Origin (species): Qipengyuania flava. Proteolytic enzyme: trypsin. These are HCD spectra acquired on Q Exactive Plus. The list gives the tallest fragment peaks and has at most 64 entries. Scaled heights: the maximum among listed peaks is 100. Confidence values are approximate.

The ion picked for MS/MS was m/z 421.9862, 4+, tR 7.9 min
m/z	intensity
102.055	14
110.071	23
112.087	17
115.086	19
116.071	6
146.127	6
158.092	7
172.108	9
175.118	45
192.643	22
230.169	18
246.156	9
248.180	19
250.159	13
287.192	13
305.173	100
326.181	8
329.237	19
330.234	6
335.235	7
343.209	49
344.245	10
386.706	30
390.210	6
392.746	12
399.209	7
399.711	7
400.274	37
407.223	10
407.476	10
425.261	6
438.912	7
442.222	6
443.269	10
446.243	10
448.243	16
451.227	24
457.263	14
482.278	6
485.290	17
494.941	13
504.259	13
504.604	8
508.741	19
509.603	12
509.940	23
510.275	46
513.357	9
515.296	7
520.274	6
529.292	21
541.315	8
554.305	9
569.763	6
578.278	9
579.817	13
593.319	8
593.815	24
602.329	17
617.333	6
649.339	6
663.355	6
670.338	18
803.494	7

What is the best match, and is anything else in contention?
[TMT6plex]-VAIRDESGERPAR (prob. 99%)

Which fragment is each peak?
y1 at 175.118, y2 at 246.156, y3 at 343.209, y3²⁺ at 172.108, y4²⁺ at 250.159, y7²⁺ at 386.706, y8²⁺ at 451.227, y9²⁺ at 508.741, b1 at 329.237, b2 at 400.274, b3 at 513.357, b4²⁺ at 335.235, b5²⁺ at 392.746, b6²⁺ at 457.263, b8²⁺ at 529.292, b9²⁺ at 593.815, b10³⁺ at 448.243, y1-NH3 at 158.092, y3-NH3 at 326.181, y4-NH3 at 482.278, y8-H2O²⁺ at 442.222, y10-NH3²⁺ at 578.278, y12-NH3²⁺ at 670.338, b10-NH3²⁺ at 663.355, immonium E at 102.055, immonium R-NH3 at 112.087, cleaved tag at 230.169

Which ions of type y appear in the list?
y1, y2, y3, y4, y7, y8 and y9.

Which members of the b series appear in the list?
b1, b2, b3, b4, b5, b6, b8, b9 and b10.